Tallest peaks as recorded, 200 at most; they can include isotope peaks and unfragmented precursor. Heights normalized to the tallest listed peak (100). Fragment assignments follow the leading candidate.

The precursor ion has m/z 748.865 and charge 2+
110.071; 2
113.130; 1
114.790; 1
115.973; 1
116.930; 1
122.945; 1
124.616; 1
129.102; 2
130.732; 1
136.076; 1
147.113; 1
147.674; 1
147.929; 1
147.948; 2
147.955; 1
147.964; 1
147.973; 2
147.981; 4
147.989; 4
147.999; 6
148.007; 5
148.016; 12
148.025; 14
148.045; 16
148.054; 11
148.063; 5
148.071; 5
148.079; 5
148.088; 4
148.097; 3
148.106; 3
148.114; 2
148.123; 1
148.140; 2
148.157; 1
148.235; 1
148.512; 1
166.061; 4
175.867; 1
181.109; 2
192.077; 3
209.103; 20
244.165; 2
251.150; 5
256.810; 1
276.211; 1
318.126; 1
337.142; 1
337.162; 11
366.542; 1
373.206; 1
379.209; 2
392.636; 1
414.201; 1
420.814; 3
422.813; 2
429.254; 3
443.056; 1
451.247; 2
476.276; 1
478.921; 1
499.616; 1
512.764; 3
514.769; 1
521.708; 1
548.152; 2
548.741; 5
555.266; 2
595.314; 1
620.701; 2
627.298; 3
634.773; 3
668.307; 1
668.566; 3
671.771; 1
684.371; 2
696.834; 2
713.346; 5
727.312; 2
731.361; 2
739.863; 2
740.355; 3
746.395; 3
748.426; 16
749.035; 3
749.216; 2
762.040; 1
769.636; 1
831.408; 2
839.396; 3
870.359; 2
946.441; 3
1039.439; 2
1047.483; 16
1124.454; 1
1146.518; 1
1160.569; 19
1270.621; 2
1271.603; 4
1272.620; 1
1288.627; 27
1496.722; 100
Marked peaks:
ion	m/z
prec	1496.722
y11	1288.627
b2	209.103
y10	1160.569
y9	1047.483
b3	337.162
y12²⁺	713.346
y11-NH3	1271.603
y8	946.441
prec-NH3²⁺	740.355
imm H	110.071
HQI internal	379.209
a2	181.109
y7	831.408
prec-H2O²⁺	739.863
y11-H2O	1270.621
y3	373.206
Proposed sequence: AHQITDESLESTR[+10.0083] [0.99]
Modifications: a heavy SILAC label on R13
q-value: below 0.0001

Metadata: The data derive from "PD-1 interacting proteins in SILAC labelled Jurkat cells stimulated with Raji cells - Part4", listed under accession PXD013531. Organism: Homo sapiens. Recorded for this sample: strain: Jurkat T cells with heavy-labelled Raji B cells; material: PD-1-OST affinity-purified complexes from cell lysate; extract: Strep-Tactin affinity purification. Digestion: trypsin. Analysis was carried out on Orbitrap Fusion Lumos. Fragment peaks have been charge-reduced to 1+ wherever their charge could be determined.